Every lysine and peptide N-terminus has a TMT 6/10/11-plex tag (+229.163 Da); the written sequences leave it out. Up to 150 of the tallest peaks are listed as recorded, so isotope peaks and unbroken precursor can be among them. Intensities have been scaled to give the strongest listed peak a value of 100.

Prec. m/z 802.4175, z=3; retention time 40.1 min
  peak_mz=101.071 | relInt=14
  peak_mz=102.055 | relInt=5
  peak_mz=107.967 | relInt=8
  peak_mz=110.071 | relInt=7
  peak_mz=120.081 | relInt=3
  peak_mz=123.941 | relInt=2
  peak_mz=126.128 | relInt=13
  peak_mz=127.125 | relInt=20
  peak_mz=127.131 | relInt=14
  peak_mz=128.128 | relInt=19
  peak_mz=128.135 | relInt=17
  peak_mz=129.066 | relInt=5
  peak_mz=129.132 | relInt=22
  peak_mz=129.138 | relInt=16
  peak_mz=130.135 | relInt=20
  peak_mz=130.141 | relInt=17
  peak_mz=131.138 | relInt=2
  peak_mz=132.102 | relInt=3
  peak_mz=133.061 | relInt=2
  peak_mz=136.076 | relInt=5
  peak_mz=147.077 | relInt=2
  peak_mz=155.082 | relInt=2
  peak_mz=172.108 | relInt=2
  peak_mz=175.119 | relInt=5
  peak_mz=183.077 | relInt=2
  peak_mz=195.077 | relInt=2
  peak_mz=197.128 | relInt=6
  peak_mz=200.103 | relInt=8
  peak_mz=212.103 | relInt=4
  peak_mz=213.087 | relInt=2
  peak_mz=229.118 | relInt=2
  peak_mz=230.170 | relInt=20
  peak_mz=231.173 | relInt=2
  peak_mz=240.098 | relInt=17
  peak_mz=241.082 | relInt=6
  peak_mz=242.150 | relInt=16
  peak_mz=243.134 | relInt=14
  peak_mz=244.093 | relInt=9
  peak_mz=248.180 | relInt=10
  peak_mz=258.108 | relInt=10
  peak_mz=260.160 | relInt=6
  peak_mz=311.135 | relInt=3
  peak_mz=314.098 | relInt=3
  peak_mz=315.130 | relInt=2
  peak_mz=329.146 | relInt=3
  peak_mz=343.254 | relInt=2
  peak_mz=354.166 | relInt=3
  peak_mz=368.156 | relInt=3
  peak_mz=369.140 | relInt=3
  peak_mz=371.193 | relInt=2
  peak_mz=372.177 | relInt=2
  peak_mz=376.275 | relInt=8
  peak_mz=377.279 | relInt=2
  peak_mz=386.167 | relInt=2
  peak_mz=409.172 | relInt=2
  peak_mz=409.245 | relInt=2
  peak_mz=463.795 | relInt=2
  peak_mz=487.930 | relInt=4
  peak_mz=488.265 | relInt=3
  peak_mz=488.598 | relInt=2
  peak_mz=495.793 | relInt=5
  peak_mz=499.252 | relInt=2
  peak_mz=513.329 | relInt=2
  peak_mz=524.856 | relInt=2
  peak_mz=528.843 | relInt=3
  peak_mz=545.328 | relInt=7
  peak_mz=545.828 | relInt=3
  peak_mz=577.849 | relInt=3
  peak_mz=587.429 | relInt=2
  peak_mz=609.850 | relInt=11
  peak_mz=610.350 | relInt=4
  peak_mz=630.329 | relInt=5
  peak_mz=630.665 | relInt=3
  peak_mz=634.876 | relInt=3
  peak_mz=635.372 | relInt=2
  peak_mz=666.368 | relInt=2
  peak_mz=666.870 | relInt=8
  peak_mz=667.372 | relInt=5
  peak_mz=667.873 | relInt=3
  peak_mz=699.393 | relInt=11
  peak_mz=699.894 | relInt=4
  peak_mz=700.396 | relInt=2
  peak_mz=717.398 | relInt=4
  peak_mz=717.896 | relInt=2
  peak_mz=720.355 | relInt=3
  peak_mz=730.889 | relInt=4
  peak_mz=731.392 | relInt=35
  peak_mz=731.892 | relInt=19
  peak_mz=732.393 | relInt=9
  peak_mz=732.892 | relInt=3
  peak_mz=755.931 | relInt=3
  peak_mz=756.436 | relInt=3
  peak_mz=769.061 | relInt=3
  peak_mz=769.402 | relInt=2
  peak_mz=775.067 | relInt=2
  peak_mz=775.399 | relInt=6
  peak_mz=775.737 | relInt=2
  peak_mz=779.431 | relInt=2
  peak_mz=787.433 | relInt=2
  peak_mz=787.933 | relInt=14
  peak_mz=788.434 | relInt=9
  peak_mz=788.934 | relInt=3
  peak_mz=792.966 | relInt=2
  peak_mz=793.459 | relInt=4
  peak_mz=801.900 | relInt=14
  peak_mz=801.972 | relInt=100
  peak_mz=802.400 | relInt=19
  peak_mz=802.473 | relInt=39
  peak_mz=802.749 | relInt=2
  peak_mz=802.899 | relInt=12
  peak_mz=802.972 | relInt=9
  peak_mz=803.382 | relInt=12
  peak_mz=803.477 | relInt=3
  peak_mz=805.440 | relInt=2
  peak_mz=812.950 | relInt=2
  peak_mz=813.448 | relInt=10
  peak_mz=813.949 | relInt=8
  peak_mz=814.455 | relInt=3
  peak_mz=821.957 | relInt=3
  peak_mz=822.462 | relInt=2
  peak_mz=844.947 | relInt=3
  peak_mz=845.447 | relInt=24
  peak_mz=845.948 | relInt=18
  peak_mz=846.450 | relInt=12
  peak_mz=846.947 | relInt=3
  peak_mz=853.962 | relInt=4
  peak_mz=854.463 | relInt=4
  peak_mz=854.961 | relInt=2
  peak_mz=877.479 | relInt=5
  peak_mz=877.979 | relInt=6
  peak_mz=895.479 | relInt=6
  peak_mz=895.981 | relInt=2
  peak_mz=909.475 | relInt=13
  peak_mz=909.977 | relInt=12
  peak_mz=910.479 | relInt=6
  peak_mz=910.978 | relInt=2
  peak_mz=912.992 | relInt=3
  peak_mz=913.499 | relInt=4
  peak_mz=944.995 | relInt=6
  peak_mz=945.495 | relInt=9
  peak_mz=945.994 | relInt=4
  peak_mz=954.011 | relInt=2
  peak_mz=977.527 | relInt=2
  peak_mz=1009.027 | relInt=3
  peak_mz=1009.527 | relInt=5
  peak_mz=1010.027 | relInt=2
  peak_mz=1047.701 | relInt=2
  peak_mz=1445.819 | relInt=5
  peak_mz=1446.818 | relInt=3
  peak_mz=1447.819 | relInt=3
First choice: KM(+15.99)QQVENELDQAQEQL [0.99]
Calculated mass: 2404.2310 Da
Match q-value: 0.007
From protein: Tropomyosin (A4URH3)
Location: 49-64
Measured neutral mass: 2404.231 Da
Peak identities: {"132.102": "y_1 +L", "260.160": "y_2 +Q", "587.429": "b_1 +K", "495.793": "b_4(2+) +M(+15.99)QQ", "545.328": "b_5(2+) +V", "609.850": "b_6(2+) +E", "666.870": "b_7(2+) +N", "731.392": "b_8(2+) +E", "787.933": "b_9(2+) +L", "845.447": "b_10(2+) +D", "909.475": "b_11(2+) +Q", "944.995": "b_12(2+) +A", "1009.027": "b_13(2+) +Q", "242.150": "y_2-H2O", "243.134": "y_2-NH3", "371.193": "y_3-H2O", "372.177": "y_3-NH3", "499.252": "y_4-H2O", "311.135": "int(AQE-H2O)", "315.130": "int(DQA)", "329.146": "int(AQE)", "368.156": "int(QEQ-H2O)", "386.167": "int(QEQ)", "101.071": "Q immonium", "102.055": "E immonium", "230.170": "whole tag", "126.128": "reporter", "127.125": "reporter", "127.131": "reporter", "128.128": "reporter", "128.135": "reporter", "129.132": "reporter", "129.138": "reporter", "130.135": "reporter", "130.141": "reporter", "131.138": "reporter", "231.173": "whole tag isotope", "545.828": "b_5(2+) isotope", "610.350": "b_6(2+) isotope", "667.372": "b_7(2+) isotope", "667.873": "b_7(2+) 2nd isotope", "731.892": "b_8(2+) isotope", "732.393": "b_8(2+) 2nd isotope", "732.892": "b_8(2+) 3rd isotope", "788.434": "b_9(2+) isotope", "788.934": "b_9(2+) 2nd isotope", "845.948": "b_10(2+) isotope", "846.450": "b_10(2+) 2nd isotope", "846.947": "b_10(2+) 3rd isotope", "909.977": "b_11(2+) isotope", "910.479": "b_11(2+) 2nd isotope", "910.978": "b_11(2+) 3rd isotope", "945.495": "b_12(2+) isotope", "945.994": "b_12(2+) 2nd isotope", "1009.527": "b_13(2+) isotope", "1010.027": "b_13(2+) 2nd isotope"}

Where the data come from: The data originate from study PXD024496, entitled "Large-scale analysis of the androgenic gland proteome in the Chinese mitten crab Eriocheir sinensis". The sample is from Eriocheir sinensis. Protease: trypsin. Setup: Q Exactive HF, HCD.